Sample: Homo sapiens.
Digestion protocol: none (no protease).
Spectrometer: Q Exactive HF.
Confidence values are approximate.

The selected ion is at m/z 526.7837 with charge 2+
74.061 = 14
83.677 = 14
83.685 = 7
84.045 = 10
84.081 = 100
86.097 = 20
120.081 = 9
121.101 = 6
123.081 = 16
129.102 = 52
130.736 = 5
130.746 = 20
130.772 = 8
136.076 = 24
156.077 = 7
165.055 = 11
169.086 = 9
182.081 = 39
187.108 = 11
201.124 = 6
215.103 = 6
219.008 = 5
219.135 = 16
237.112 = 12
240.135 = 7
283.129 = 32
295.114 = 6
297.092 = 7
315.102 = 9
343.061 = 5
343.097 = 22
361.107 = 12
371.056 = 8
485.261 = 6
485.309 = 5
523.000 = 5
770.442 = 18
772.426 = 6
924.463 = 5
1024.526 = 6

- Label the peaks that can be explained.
  182.081 = y1 +Y | 283.129 = y2 +T | 924.463 = y8 | 485.309 = b4 | 770.442 = b7 +GEV | 240.135 = b2-H2O | 74.061 = imm(T) | 84.045 = imm(E-H2O) | 84.081 = imm(K-NH3) | 136.076 = imm(Y)

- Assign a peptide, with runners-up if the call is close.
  {"KEKVGEVTY": "high, 99%"}

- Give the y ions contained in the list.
  y1, y2 and y8.

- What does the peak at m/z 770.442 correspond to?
  The peak at m/z 770.442 comes from b7, that is, the first 7 residues (KEKVGEV), charge 1+.

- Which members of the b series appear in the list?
  b4 and b7.